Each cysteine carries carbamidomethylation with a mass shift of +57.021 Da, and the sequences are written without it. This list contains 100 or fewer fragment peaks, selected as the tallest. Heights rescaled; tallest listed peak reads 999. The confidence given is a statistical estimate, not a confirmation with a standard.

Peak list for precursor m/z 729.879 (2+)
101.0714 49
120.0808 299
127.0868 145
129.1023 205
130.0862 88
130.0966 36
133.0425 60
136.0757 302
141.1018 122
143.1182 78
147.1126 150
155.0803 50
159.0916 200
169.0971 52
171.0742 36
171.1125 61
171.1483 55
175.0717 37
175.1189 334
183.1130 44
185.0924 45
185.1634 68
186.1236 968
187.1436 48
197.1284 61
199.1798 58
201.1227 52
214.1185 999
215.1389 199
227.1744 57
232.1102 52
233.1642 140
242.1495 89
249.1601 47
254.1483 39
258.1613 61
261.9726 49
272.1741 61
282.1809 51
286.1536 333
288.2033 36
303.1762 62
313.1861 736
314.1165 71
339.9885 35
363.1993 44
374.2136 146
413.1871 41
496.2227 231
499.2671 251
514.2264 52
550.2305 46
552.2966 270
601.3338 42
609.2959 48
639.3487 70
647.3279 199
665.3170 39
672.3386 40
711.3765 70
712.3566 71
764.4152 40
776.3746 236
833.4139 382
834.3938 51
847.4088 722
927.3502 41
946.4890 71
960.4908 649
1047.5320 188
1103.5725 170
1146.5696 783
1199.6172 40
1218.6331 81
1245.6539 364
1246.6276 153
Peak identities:
- y1 +R, 175.1189
- y2 +Q, 303.1762
- y3 +A, 374.2136
- y5 +CI, 647.3279
- y6 +E, 776.3746
- y7 +A, 847.4088
- y8 +I, 960.4908
- y9 +W, 1146.5696
- b2 +NV, 214.1185
- b3 +V, 313.1861
- b4 +W, 499.2671
- y2-NH3, 286.1536
- a2, 186.1236
- immonium Q, 101.0714
- immonium C(cam), 133.0425
- immonium W, 159.0916
Hits: {"NVVWIAECIAQR": "99%"}
Formula: C64H103N19O18S | Share of listed intensity explained: 54% | Cleavages seen: 9 of 11 | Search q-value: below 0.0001 | Precursor neutral mass: 1457.743 Da

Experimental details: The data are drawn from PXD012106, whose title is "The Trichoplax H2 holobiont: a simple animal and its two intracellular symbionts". Source species: Trichoplax sp. H2. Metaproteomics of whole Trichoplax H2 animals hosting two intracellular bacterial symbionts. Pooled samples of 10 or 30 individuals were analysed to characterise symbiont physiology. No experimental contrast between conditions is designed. Sample details: material: whole animals. The proteins underwent trypsin digestion. Fragment spectra were generated by HCD and measured on Q Exactive.